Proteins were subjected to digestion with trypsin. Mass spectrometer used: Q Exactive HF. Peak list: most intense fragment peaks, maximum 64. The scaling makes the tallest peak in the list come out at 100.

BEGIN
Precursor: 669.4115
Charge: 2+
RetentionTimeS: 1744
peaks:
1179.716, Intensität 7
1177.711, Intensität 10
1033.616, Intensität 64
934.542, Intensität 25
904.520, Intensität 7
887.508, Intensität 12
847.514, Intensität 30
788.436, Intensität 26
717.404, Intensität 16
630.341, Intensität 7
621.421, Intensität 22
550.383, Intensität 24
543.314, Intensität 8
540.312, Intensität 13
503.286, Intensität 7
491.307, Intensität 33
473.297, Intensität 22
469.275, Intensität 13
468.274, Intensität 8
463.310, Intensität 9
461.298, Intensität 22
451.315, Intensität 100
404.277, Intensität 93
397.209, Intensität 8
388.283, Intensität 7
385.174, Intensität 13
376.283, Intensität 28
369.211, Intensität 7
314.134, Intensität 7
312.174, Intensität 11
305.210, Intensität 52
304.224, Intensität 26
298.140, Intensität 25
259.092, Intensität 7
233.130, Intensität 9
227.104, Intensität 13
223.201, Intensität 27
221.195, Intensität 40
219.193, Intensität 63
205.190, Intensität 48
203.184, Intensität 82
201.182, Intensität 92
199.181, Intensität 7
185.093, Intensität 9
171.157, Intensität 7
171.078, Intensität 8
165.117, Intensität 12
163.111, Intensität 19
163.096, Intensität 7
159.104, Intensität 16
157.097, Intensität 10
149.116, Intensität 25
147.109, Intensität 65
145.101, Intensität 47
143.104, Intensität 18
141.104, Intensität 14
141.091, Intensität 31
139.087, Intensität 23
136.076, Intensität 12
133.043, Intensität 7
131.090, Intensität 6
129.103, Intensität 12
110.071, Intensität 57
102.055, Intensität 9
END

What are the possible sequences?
{"[iTRAQ8plex]-VSPEAVK[iTRAQ8plex]": "95%"}

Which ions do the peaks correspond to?
m/z 451.315: y1
m/z 550.383: y2
m/z 621.421: y3
m/z 847.514: y5
m/z 934.542: y6
m/z 404.277: b1
m/z 491.307: b2
m/z 717.404: b4
m/z 788.436: b5
m/z 887.508: b6
m/z 473.297: b2-18
m/z 376.283: a1
m/z 463.310: a2
m/z 298.140: PEA internal
m/z 314.134: SPE internal
m/z 102.055: E immonium
m/z 305.210: whole tag

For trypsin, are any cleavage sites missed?
No missed cleavages.

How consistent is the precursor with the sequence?
The calculated m/z equals 669.4161; accordingly, the error equals -6.8 ppm.